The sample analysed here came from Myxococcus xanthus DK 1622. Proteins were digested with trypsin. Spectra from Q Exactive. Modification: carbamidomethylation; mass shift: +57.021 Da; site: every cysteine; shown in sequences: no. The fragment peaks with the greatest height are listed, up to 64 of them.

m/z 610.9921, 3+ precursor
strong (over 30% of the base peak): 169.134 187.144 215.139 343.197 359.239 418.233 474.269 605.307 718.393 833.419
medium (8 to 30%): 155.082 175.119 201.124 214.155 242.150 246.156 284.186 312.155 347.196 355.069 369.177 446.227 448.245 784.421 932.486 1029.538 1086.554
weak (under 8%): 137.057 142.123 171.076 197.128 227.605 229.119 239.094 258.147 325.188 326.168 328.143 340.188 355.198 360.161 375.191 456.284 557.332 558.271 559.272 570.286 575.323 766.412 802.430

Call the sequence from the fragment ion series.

Neutral mass 1829.954 Da (precursor m/z 610.9921, 3+).

y ladder, read from the C-terminal end, beginning with water plus a proton (19.018):
y1 175.119: +156.101 = R
y2 246.156: +71.037 = A
y3 359.239: +113.083 = L/I
y4 474.269: +115.030 = D
y5 605.307: +131.038 = M
y6 718.393: +113.086 = L/I
y7 833.419: +115.026 = D
y8 932.486: +99.067 = V
y9 1029.538: +97.052 = P
y10 1086.554: +57.016 = G
Gap between the last y ion and the whole peptide (MH+): 744.41 = a gap, left open

The b series is read from the N-terminus and starts from a proton (1.007):
b2 215.139: +214.132 = perhaps L/I + T (order unknown)
b3 343.197: +128.058 = Q
b4 456.284: +113.087 = L/I
b5 557.332: +101.048 = T
b 802.430: +245.098 = perhaps M + N (order unknown)

The complement of y 1086.554 lies 188.08 from b 557.332: perhaps S + T (order unknown)

So far the sequence reads (214.132 Da)QLT(188.08 Da)GPVDLMDLAR, with masses in place of the unread parts. Each L may be isoleucine.

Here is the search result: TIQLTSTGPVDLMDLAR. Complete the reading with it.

214.132 Da is TI, whose residues add up to 214.132.
188.08 Da is ST, whose residues add up to 188.080.
Its calculated mass is 1829.956 Da, and the precursor gives 1829.954.

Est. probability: 0.99
Marked peaks: 175.119 is y(1), 246.156 is y(2), 359.239 is y(3), 474.269 is y(4), 605.307 is y(5), 718.393 is y(6), 833.419 is y(7), 932.486 is y(8), 1029.538 is y(9), 1086.554 is y(10), 215.139 is b(2), 343.197 is b(3), 456.284 is b(4), 557.332 is b(5), 802.430 is b(8), 197.128 is b(2)-H2O, 325.188 is b(3)-H2O, 326.168 is b(3)-NH3, 784.421 is b(8)-H2O, 187.144 is a(2), 155.082 is int(GP), 201.124 is int(DL-CO), 214.155 is int(IQ-CO), 229.119 is int(DL), 242.150 is int(IQ), 312.155 is int(PVD), 355.198 is int(TGPV), 360.161 is int(DLM), 369.177 is int(GPVD)